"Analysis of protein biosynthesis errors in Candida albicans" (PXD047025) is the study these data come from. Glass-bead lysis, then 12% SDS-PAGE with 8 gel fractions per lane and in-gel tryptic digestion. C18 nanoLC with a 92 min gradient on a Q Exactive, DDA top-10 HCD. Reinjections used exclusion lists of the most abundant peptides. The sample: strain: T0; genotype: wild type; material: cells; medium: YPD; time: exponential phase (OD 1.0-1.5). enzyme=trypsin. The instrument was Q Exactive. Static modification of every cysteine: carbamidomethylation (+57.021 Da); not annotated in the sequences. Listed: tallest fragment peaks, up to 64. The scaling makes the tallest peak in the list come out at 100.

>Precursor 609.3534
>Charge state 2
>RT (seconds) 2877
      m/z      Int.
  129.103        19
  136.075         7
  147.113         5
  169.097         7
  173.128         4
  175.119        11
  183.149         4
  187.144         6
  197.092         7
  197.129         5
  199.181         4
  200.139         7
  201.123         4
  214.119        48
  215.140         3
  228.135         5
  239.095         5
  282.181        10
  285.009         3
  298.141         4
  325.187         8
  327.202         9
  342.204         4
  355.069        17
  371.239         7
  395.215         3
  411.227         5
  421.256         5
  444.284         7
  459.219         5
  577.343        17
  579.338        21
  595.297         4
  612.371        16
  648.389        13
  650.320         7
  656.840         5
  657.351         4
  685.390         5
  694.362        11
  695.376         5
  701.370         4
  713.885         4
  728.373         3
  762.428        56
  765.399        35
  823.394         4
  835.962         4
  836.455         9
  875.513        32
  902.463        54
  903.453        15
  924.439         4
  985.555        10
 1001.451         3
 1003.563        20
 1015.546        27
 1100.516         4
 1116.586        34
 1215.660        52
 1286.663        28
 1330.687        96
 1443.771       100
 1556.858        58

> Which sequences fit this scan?
* LTQINAGVFVR: high

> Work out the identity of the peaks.
175.119: y1
187.144: a2
197.129: b2-H2O
215.140: b2
325.187: b3-H2O
421.256: y3
577.343: y5
648.389: y6
762.428: y7
875.513: y8
1003.563: y9

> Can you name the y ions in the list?
y1, y3, y5, y6, y7, y8 and y9.

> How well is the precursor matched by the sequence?
The error is -0.5 ppm, given a calculated m/z of 609.3537.